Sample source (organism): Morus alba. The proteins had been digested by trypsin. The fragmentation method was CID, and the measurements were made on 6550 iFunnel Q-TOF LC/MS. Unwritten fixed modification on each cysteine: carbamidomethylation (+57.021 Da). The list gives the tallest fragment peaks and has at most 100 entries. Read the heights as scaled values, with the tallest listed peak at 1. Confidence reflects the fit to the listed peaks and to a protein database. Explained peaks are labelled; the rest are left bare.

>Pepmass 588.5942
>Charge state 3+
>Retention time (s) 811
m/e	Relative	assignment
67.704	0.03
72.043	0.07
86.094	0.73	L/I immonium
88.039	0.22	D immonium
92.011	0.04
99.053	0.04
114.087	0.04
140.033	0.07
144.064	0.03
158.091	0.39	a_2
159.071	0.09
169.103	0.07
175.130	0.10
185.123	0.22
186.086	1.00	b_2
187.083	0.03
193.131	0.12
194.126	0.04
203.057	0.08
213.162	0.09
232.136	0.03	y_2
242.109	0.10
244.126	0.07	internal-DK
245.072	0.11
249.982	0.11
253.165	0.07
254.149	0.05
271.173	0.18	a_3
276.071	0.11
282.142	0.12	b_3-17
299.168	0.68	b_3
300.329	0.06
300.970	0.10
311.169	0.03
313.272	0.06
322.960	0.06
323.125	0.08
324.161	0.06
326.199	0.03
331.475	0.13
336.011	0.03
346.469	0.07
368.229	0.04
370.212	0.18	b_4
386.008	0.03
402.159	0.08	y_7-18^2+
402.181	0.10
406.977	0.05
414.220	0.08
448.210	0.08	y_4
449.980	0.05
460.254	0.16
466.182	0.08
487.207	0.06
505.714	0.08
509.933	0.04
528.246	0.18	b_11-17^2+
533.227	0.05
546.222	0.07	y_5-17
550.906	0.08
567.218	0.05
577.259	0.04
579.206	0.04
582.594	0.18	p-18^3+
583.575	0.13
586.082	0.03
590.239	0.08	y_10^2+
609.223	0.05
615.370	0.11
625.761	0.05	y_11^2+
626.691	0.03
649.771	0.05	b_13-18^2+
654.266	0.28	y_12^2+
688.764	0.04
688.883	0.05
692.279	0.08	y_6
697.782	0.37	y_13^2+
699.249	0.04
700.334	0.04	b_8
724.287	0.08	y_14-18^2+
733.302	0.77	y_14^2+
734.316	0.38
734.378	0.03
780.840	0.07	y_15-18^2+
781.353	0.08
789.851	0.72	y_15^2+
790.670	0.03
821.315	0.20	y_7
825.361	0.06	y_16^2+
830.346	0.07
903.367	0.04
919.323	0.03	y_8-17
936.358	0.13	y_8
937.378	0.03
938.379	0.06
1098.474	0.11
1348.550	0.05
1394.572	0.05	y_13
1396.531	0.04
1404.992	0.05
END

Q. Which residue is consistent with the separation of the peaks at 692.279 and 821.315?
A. Here the gap is 129.036, a match for glutamate (E) with its residue mass of 129.043.

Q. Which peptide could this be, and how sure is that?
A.
1. NALASGADKDEEDSEGR [99%]

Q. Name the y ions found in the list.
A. y2, y4, y6, y7, y8, y10, y11, y12, y13, y14, y15 and y16.